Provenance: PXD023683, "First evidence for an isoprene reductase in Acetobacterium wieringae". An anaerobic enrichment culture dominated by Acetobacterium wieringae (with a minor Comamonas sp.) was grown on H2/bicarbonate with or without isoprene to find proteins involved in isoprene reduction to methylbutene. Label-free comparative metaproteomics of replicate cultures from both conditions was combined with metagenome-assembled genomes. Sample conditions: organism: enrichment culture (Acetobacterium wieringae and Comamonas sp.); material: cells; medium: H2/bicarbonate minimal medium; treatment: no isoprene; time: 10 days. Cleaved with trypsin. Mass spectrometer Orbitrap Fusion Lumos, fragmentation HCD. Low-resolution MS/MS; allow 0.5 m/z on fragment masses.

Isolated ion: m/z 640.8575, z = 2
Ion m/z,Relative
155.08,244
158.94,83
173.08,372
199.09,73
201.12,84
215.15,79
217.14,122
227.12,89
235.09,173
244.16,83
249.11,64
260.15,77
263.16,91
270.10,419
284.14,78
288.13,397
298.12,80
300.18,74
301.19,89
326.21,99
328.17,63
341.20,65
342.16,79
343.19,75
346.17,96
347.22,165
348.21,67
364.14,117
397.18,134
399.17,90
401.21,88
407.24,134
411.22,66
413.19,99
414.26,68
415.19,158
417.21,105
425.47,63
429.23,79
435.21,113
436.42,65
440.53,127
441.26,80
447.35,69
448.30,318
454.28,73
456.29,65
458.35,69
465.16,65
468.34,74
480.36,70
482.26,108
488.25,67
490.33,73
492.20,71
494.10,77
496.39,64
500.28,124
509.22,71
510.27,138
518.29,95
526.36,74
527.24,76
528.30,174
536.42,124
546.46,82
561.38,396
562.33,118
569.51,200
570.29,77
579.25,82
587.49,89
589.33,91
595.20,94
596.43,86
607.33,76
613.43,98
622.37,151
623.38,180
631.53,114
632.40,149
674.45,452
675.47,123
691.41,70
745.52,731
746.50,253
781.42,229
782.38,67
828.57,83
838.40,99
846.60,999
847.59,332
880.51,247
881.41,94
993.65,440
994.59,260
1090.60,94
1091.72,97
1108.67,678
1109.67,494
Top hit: ATDFTAILTSIK [99%]
Mass error: -1.5 ppm; Intensity explained: 53%; Cleavages seen: 8 of 11; Neutral mass: 1279.700 Da; Stretches of unproven order: A1-T2, S10-K12
Ion assignments:
- b2-H2O, 155.08
- b2, 173.08
- b3-H2O, 270.10
- b3, 288.13
- y3, 347.22
- a4, 407.24
- b4-H2O, 417.21
- b4, 435.21
- y4, 448.30
- b5-H2O, 518.29
- y5, 561.38
- y5 isotope, 562.33
- a6, 579.25
- b6-H2O, 589.33
- b6, 607.33
- y6, 674.45
- y6 isotope, 675.47
- y7, 745.52
- y7 isotope, 746.50
- y8-H2O, 828.57
- y8, 846.60
- y8 isotope, 847.59
- y9, 993.65
- y9 isotope, 994.59
- y10-H2O, 1090.60
- y10, 1108.67
- y10 isotope, 1109.67